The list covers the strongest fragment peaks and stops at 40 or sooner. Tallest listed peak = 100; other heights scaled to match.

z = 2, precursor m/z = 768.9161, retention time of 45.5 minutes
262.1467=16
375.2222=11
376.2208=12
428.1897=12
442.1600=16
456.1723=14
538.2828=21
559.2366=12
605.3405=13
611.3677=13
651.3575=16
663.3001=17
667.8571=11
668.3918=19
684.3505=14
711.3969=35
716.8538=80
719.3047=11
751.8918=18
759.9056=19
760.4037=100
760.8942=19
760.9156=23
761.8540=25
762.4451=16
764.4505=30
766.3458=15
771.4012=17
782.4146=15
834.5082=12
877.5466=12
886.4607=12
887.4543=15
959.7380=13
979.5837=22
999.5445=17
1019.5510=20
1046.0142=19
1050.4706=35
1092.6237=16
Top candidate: DSNKNTLIIYLDK (confidence 0.99)
Calculated mass: 1535.8195 Da | Precursor error: -1.2 ppm | Explained intensity: 36% | Bonds covered: 8 of 12 | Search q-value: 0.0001 | Measured neutral mass: 1535.818 Da | Residues whose order the peaks leave open: S2-K4, L11-K13
Peak labels:
- 375.2222: y3
- 538.2828: y4
- 559.2366: b5
- 651.3575: y5
- 711.3969: y12 2+
- 759.9056: precursor-H2O 2+
- 760.4037: precursor-NH3 2+
- 764.4505: y6
- 877.5466: y7
- 886.4607: b8
- 999.5445: b9
- 1092.6237: y9

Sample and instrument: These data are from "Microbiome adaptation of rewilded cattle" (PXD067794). Sample origin: Bos taurus. Proteolysis was carried out with trypsin. Data were collected on timsTOF Pro.